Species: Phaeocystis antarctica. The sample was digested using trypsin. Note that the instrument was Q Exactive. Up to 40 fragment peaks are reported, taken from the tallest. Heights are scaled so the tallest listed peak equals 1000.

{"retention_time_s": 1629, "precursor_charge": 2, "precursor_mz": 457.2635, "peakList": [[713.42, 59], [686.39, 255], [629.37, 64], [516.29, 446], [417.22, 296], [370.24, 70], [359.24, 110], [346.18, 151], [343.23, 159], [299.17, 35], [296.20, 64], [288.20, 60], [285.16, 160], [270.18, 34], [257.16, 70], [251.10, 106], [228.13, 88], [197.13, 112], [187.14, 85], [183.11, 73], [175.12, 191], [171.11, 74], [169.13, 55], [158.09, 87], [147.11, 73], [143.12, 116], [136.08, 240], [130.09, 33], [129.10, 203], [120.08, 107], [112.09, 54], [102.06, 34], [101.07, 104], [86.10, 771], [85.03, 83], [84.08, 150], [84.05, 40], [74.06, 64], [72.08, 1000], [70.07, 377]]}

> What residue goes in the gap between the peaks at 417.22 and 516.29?
The two peaks differ by 99.07; this matches valine (V), residue mass 99.07.

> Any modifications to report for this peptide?
No, none.

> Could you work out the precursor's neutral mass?
912.512 Da, calculated as (m/z − 1.00728) × 2.

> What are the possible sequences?
GAVGIVAGGGR
Chance of being right: 99%
Runners-up: none found

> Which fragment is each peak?
immonium V (72.08), immonium L/I (86.10), a2 (101.07), immonium R-NH3 (112.09), int. AV-CO (143.12), y1-NH3 (158.09), int. AV (171.11), y1 (175.12), b3 (228.13), a4 (257.16), int. VGI (270.18), b4 (285.16), y4 (346.18), y5 (417.22), y6 (516.29), y7 (629.37), y8 (686.39)

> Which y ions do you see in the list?
y1, y4, y5, y6, y7 and y8.

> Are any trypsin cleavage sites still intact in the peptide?
No, none.

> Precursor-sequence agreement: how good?
Calculated m/z: 457.2643; error: -1.8 ppm.